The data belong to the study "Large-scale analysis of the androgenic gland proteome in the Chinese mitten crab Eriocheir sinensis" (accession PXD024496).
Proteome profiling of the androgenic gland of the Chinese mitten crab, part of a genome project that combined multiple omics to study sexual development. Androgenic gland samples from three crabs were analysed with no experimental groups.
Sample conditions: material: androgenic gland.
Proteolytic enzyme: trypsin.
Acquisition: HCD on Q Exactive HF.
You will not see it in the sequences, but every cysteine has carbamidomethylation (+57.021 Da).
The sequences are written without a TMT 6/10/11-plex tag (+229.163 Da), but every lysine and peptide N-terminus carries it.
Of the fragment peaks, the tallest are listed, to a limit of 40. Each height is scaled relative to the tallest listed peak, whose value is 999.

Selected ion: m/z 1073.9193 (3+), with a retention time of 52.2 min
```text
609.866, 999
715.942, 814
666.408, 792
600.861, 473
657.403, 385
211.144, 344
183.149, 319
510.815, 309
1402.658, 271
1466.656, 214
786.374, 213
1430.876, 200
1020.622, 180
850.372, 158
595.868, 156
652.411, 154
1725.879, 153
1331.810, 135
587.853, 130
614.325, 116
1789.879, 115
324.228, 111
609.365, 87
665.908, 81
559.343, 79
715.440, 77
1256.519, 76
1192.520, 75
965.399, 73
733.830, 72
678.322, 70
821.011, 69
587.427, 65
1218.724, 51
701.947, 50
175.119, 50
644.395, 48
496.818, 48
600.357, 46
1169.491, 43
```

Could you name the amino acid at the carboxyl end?
Arginine, symbol R.

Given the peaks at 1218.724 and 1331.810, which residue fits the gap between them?
The peaks are 113.086 apart, matching leucine or isoleucine (L/I) with residue mass 113.084.

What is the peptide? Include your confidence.
1. KVGYNPTIVPILPISGFN(+0.98)GDNM(+15.99)LER [99%]

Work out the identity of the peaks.
609.866 b7++ | 715.942 b9++ | 666.408 b8++ | 600.861 b7-H2O++ | 657.403 b8-H2O++ | 211.144 internal PI | 183.149 internal PI-CO | 510.815 b5++ | 1402.658 y13-CH4SO | 1466.656 y13 | 786.374 y7-CH4SO | 1430.876 b9 | 1020.622 b5 | 850.372 y7 | 1725.879 y16-CH4SO | 1331.810 b8 | 614.325 y5-CH4SO | 1789.879 y16 | 324.228 internal PIL | 559.343 b6++ | 1256.519 y11 | 1192.520 y11-CH4SO | 965.399 y8 | 733.830 y13++ | 678.322 y5 | 821.011 b11++ | 587.427 b1 | 1218.724 b7 | 175.119 y1 | 1169.491 y10

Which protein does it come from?
Elongation factor 1-alpha (A0A2D1N515), residues 180 to 204.

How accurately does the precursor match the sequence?
The mass error is -1.7 ppm, as the calculated m/z is 1073.9211.

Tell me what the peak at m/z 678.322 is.
The signal at m/z 678.322 corresponds to y5, namely the last 5 residues (NMLER), charge 1+.